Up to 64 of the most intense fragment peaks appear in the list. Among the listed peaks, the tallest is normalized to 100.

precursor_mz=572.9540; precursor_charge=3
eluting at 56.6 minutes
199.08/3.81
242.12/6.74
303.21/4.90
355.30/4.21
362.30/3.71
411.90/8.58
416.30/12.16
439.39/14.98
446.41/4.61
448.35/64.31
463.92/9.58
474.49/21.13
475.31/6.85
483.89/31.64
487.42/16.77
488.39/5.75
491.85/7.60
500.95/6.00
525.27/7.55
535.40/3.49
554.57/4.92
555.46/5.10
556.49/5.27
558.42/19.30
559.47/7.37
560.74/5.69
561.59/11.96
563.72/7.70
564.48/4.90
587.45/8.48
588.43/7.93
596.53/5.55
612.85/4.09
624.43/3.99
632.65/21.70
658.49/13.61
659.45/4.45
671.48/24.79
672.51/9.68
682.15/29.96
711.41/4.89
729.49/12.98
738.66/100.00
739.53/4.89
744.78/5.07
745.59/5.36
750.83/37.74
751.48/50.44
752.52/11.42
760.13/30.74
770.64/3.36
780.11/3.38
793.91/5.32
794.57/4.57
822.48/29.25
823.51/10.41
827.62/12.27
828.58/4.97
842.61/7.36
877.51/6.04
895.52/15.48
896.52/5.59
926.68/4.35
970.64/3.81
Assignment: VVFELYAPSDAYSQK (prob. 0.99)
Mods: none | Molecular formula: C80H117N17O25 | Theoretical neutral mass: 1715.8407 Da | Error: -0.3 ppm | Precursor neutral mass: 1715.840 Da | Residues whose order the peaks leave open: F3-Y6, P8-S9, S13-K15
Peak annotations: y8++ (448.35); b6 (751.48); y9++ (483.89); y13++ (760.13); b7 (822.48); y8 (895.52); y8-H2O++ (439.39); b10++ (561.59); b6 isotope (752.52); b7 isotope (823.51); b7++ (411.90); y4 (525.27); y8 isotope (896.52); y6 (711.41); b2 (199.08); y3 (362.30)

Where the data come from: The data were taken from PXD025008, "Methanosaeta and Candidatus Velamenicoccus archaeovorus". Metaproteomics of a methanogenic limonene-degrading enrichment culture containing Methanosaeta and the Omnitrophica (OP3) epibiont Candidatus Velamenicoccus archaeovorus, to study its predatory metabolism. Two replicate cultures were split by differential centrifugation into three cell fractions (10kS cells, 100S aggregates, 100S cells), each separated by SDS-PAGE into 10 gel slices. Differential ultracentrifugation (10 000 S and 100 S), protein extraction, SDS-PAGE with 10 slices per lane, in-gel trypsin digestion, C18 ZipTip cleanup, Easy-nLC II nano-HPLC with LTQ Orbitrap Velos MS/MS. Experimental condition: run type: fraction series; organism: Methanosaeta and Candidatus Velamenicoccus archaeovorus (enrichment culture); material: cells; medium: methanogenic medium with limonene as carbon source; fraction: gel slice 10. Proteolysis was carried out with trypsin. Instrument: LTQ Orbitrap Velos, CID. Low-resolution MS/MS; allow 0.5 m/z on fragment masses.